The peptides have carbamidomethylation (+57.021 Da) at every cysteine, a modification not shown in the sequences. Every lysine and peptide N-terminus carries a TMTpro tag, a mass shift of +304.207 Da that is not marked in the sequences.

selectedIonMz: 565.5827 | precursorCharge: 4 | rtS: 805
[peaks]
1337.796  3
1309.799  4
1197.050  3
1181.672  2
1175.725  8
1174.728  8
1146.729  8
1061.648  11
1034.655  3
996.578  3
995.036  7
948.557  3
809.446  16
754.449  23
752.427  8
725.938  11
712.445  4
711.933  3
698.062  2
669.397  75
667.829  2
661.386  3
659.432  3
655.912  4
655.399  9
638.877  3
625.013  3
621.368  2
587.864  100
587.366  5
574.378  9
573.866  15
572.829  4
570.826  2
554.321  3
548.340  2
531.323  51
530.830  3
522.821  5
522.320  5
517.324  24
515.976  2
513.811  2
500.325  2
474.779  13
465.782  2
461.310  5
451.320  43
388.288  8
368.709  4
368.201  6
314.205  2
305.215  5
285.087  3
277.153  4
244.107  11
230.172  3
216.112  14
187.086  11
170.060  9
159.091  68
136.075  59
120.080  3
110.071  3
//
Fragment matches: 451.32 (y1+) | 752.43 (y3+) | 809.45 (y4+) | 461.31 (b1+) | 948.56 (b6+) | 474.78 (b6++) | 1061.65 (b7+) | 531.32 (b7++) | 1174.73 (b8+) | 587.86 (b8++) | 1337.80 (b9+) | 669.40 (b9++) | 725.94 (b10++) | 754.45 (b11++) | 548.34 (y2-H2O+) | 368.20 (y3-NH3++) | 465.78 (b6-H2O++) | 522.32 (b7-H2O++) | 1146.73 (a8+) | 1309.80 (a9+) | 216.11 (GW-CO internal) | 244.11 (GW internal) | 277.15 (LY internal) | 314.21 (SLL internal) | 120.08 (imm F) | 136.08 (imm Y) | 159.09 (imm W) | 305.22 (intact tag) | 522.82 (b7-H2O++ 13C) | 1175.73 (b8+ 13C)
Suggested sequence: RPFGVSLLYIGWDK (99%)
Intensity explained: 77% | Backbone bonds with an ion: 8 of 13 | Protein: Proteasome subunit alpha type-4 (PSMA4, P25789) | Protein positions: 128-141 | Residues the ladder does not order: P2-S6, W12-D13

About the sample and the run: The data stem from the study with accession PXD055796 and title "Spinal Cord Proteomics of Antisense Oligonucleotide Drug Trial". Sampled organism(s): Homo sapiens. Conditions of this sample: run type: fraction series; material: spinal cord tissue; extract: high-pH reversed-phase peptide fraction; fraction: 55. Proteolytic enzyme: trypsin. MS instrument: Orbitrap Astral | fragmentation: HCD.